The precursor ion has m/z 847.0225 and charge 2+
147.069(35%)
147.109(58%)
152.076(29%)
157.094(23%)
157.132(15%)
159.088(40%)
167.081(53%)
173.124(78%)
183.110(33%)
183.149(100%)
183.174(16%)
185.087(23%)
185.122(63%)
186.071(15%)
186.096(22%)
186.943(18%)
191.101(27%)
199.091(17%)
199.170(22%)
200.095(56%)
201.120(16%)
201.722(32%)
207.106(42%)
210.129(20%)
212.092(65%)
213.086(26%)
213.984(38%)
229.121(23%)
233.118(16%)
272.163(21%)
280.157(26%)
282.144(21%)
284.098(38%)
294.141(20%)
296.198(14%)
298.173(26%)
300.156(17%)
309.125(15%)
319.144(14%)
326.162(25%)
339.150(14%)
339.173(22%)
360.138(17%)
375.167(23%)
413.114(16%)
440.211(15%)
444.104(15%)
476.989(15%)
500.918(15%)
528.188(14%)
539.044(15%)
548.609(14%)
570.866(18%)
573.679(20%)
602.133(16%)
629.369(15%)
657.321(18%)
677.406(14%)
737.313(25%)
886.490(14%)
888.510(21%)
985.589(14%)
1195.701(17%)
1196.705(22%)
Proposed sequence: SLPSLPLVGSLPFLPR (high)
PTMs: none | Intensity explained: 17% | Cleavages seen: 7 of 15 | Neutral mass: 1692.030 Da | Order taken from the database: S1-L2, S4-L5, P6-L7, G9-L11, P12-L14, P15-R16
Fragment ions: 272.163 is y2 | 629.369 is y5 | 886.490 is y8 | 985.589 is y9 | 1195.701 is y11 | 201.120 is b2 | 298.173 is b3 | 183.110 is b2-H2O | 280.157 is b3-H2O | 173.124 is a2 | 1196.705 is y11 M+1

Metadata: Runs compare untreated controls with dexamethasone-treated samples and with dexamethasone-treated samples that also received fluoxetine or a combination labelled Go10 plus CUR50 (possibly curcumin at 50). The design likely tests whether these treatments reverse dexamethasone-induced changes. Protease used: trypsin. MS/MS fragmentation: CID.